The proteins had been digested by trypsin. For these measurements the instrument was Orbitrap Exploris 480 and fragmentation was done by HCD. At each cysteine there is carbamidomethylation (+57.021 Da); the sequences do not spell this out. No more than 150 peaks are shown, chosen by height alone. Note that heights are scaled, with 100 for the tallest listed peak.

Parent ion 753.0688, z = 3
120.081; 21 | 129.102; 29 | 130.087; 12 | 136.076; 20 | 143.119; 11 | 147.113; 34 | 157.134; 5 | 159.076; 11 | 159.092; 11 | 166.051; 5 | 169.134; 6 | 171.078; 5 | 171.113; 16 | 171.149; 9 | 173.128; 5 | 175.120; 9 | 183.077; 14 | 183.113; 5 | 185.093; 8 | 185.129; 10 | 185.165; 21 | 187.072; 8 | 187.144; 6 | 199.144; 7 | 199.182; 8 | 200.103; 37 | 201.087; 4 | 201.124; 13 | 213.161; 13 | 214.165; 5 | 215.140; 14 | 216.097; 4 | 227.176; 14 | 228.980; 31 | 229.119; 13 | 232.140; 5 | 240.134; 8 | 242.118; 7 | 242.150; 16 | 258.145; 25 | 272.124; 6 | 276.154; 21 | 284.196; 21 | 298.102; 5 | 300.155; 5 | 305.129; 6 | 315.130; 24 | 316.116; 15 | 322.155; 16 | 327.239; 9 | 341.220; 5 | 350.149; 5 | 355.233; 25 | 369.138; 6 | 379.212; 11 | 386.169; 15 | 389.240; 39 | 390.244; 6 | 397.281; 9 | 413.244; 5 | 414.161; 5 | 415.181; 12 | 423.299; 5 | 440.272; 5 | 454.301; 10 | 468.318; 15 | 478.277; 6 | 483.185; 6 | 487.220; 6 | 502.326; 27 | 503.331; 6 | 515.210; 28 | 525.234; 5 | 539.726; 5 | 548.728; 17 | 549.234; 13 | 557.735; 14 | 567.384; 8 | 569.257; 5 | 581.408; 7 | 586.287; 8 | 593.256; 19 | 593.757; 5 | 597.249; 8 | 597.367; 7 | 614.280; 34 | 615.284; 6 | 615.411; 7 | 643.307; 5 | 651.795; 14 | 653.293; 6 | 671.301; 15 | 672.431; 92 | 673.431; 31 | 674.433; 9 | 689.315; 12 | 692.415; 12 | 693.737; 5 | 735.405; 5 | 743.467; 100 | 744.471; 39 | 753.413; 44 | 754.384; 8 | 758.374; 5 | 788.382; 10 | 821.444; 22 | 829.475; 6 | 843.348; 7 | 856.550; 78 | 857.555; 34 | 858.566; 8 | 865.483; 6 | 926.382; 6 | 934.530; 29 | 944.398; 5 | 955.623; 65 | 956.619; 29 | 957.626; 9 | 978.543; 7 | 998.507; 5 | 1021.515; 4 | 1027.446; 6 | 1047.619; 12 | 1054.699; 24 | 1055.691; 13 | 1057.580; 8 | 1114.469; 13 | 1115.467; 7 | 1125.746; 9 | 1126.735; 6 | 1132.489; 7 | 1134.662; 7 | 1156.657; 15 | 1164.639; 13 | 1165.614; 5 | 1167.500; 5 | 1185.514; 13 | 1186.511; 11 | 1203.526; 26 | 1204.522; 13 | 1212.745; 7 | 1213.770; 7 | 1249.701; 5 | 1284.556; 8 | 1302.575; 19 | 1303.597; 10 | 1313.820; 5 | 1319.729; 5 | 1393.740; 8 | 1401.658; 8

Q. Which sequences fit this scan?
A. AQDAEVGDGTTSAVVLAGLLLEK (99%)

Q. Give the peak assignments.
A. y1-H2O (129.10), y1-NH3 (130.09), AV-CO internal (143.12), y1 (147.11), LA-CO internal (157.13), GT internal (159.08), AV internal (171.11), VV-CO internal (171.15), b2-NH3 (183.08), LA internal (185.13), VL-CO internal (185.17), DA internal (187.07), VV internal (199.14), LL-CO internal (199.18), b2 (200.10), AE internal (201.09), EV-CO internal (201.12), VL internal (213.16), LL internal (227.18), EV internal (229.12), LAG internal (242.15), y2-H2O (258.15), VGD internal (272.12), y2 (276.15), VLA internal (284.20), b3-NH3 (298.10), AEV internal (300.16), b3 (315.13), DAE internal (316.12), VLAG internal (341.22), LAGL internal (355.23), b4-NH3 (369.14), b4 (386.17), y3 (389.24), y3 isotope (390.24), GLLL internal (397.28), DAEV internal (415.18), a5 (487.22), y4 (502.33), y4 isotope (503.33), b5 (515.21), a6 (586.29), b6-NH3 (597.25), b6 (614.28), b6 isotope (615.28), y5 (615.41), a7 (643.31), b7-H2O (653.29), b7 (671.30), y6 (672.43), y6 isotope (673.43), y6 2nd isotope (674.43), y7 (743.47), y7 isotope (744.47), b9 (843.35), y8 (856.55), y8 isotope (857.56), y8 2nd isotope (858.57), b10-H2O (926.38), b10 (944.40), y9 (955.62), y9 isotope (956.62), y9 2nd isotope (957.63), b11-H2O (1027.45), y10 (1054.70), b12-H2O (1114.47), b12-H2O isotope (1115.47), b12 (1132.49), b13-H2O (1185.51), b13-H2O isotope (1186.51), b13 (1203.53), b13 isotope (1204.52), y12 (1212.75), b14-H2O (1284.56), b14 (1302.58), y13 (1313.82), b15 (1401.66)